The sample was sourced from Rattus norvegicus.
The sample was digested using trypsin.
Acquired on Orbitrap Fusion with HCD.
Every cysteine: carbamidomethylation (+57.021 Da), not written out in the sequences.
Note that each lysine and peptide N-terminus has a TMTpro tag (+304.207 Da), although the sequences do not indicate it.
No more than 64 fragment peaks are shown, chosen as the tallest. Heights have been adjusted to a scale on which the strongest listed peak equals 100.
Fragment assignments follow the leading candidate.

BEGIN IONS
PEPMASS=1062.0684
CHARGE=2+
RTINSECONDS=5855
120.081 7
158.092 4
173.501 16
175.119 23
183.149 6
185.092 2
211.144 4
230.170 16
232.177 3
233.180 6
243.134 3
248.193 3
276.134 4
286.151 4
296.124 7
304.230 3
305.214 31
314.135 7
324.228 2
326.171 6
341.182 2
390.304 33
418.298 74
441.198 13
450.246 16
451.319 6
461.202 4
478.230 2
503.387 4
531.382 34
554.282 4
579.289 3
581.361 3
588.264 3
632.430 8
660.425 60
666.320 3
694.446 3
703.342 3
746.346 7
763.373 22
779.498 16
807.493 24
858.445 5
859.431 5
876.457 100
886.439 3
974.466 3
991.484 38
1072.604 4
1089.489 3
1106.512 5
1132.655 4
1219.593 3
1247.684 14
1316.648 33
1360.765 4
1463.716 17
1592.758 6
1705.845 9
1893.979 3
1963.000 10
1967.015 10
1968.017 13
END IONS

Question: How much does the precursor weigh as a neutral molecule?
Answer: Computed: 2122.122 Da. Method: (m/z − 1.00728) × 2.

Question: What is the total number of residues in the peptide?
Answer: Residue count: 15.

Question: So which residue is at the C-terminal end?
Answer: Arginine (R).

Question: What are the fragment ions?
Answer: y1 +R (175.119), y3 +FQ (450.246), y4 +E (579.289), y5 +S (666.320), y6 +P (763.373), y7 +L (876.457), y8 +D (991.484), y9 +D (1106.512), y10 +L (1219.593), y11 +P (1316.648), y12 +F (1463.716), y13 +E (1592.758), y14 +L (1705.845), b1 +L (418.298), b2 +L (531.382), b3 +E (660.425), b4 +F (807.493), b7 +PLD (1132.655), b8 +D (1247.684), b9 +L (1360.765), y1-NH3 (158.092), y2-NH3 (286.151), y6-NH3 (746.346), y7-H2O (858.445), y7-NH3 (859.431), y8-NH3 (974.466), y9-NH3 (1089.489), a1 (390.304), a2 (503.387), a3 (632.430), a4 (779.498), internal-PL-CO (183.149), internal-PS (185.092), internal-PL (211.144), internal-LE (243.134), internal-FQ (276.134), internal-PSE-H2O (296.124), internal-PSE (314.135), internal-PLD (326.171), internal-PLDD (441.198), internal-PSEF (461.202), internal-PLDDL (554.282), Imm-F (120.081), whole tag (305.214)

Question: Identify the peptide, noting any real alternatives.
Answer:
- LLEFPLDDLPSEFQR: 0.99

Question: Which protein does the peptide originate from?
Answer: ADAM metallopeptidase domain 22 (Adam22, A0A8I5Y6E8), residues 189 to 203 (shared; other genes: 2).